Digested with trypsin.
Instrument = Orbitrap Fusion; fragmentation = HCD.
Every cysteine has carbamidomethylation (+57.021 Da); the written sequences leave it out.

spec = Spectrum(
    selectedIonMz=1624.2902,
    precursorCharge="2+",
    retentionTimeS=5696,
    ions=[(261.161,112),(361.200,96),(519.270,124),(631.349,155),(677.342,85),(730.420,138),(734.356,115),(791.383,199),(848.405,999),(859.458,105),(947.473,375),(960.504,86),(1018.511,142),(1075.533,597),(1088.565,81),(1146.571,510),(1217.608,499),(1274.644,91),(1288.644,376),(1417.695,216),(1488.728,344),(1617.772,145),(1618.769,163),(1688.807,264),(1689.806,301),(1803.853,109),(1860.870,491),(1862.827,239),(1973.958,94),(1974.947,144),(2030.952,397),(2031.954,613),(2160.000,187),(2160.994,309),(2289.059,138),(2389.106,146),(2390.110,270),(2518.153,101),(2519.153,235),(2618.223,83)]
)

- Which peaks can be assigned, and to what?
  361.200 y2
519.270 y4
677.342 y6
734.356 y7
791.383 y8
848.405 y9
947.473 y10
1018.511 y11
1075.533 y12
1146.571 y13
1288.644 y15
1417.695 y16
1488.728 y17
1617.772 y18
1688.807 y19
1803.853 y20
1860.870 y21
1973.958 y22
2160.000 y24
2389.106 y26
2518.153 y27
261.161 b2
631.349 b5
730.420 b6
859.458 b7
960.504 b8
1088.565 b9
1217.608 b10
1274.644 b11
2030.952 b19
1618.769 y18 iso1
1689.806 y19 iso1
1974.947 y22 iso1
2031.954 b19 iso1
2160.994 y24 iso1
2390.110 y26 iso1
2519.153 y27 iso1

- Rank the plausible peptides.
  FLLQEVETQEGLGDAEAEAAAGAVGGGGTSAWR, almost certain

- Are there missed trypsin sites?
  Zero missed sites.

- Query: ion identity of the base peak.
  At m/z 848.405 the ion is y9, which denotes the last 9 residues (GGGGTSAWR), charge 1+.

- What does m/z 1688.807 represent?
  m/z 1688.807 corresponds to y19, i.e. the last 19 residues (AEAEAAAGAVGGGGTSAWR), charge 1+.